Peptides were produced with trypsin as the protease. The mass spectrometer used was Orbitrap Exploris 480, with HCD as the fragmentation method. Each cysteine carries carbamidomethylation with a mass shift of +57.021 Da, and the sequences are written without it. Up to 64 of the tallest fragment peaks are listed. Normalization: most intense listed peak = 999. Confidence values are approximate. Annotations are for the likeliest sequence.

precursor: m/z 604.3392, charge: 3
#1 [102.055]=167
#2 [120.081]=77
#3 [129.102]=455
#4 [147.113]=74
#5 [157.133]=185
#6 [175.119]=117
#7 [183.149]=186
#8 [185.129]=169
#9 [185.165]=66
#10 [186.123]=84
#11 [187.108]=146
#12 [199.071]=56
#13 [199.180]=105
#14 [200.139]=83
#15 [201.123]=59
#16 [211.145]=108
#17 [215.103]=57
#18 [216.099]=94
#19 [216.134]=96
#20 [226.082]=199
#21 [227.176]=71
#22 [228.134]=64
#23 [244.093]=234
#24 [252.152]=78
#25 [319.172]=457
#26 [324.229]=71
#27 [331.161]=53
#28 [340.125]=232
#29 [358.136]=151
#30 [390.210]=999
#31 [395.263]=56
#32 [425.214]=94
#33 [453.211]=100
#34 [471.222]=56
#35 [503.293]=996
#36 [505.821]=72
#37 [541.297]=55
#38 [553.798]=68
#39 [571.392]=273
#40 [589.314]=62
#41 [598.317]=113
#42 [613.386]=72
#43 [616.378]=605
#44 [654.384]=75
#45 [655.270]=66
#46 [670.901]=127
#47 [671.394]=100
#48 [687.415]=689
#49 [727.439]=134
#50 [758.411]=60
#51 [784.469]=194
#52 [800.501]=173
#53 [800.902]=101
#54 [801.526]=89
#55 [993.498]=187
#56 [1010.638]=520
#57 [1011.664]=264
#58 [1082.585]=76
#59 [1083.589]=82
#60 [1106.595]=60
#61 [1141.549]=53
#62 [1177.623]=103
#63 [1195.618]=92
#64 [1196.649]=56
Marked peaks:
- y1, 175.119
- y3, 319.172
- y4, 390.210
- y5, 503.293
- y5++, 252.152
- y6, 616.378
- y7, 687.415
- y8, 800.501
- y10, 1010.638
- y10++, 505.821
- y12++, 613.386
- y13++, 670.901
- y14++, 727.439
- y15++, 784.469
- b2, 244.093
- b3, 358.136
- b4, 471.222
- b11, 1195.618
- b11++, 598.317
- b2-H2O, 226.082
- b3-H2O, 340.125
- b4-H2O, 453.211
- b6-H2O, 655.270
- b9-H2O, 993.498
- b10-H2O, 1106.595
- b10-H2O++, 553.798
- b11-H2O, 1177.623
- b11-H2O++, 589.314
- a1, 102.055
- a2, 216.099
- IA-CO internal, 157.133
- PI-CO internal, 183.149
- IA internal, 185.129
- II-CO internal, 199.180
- NL-CO internal, 200.139
- PI internal, 211.145
- SK internal, 216.134
- II internal, 227.176
- NL internal, 228.134
- PII internal, 324.229
- DSK internal, 331.161
- PIIA internal, 395.263
Putative IDs: {"ENNLDSKPIIALLAGSR": "secure"}
Calculated monoisotopic mass: 1809.9949 Da; Precursor mass error: +0.5 ppm; Share of listed intensity explained: 78%; Backbone bonds with an ion: 12 of 16; Species: Bacteroides intestinalis; Precursor neutral mass: 1809.996 Da